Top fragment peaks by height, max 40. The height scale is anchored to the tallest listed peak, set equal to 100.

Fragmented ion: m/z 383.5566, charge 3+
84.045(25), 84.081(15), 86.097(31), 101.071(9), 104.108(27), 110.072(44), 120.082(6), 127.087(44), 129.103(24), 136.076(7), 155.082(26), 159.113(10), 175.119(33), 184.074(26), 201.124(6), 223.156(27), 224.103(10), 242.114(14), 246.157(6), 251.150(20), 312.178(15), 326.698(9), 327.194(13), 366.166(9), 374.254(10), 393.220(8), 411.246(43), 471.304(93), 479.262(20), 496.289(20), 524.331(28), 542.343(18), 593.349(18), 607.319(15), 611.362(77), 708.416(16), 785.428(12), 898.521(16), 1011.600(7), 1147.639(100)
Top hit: HILDQAPKAR
Estimated probability: 0.99
Mods: none
Theoretical neutral mass: 1147.6462 Da
Error: +1.5 ppm
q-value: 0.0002
Taxon: Homo sapiens
Neutral mass: 1147.648 Da
Explained peaks:
| m/z | ion |
|---|---|
| 175.119 | y1+ |
| 246.157 | y2+ |
| 374.254 | y3+ |
| 471.304 | y4+ |
| 542.343 | y5+ |
| 785.428 | y7+ |
| 393.220 | y7++ |
| 898.521 | y8+ |
| 1011.600 | y9+ |
| 251.150 | b2+ |
| 479.262 | b4+ |
| 607.319 | b5+ |
| 327.194 | y6-NH3++ |
| 223.156 | a2+ |
| 84.045 | Imm-Q-NH3 |
| 84.081 | Imm-K-NH3 |
| 86.097 | Imm-L/I |
| 101.071 | Imm-Q |
| 110.072 | Imm-H |

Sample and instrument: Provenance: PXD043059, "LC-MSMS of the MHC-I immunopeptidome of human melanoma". Species: Homo sapiens. Sample details: extract: MHC class I immunoprecipitated peptides. Enzyme field: none; sample not digested. Instrument = orbitrap.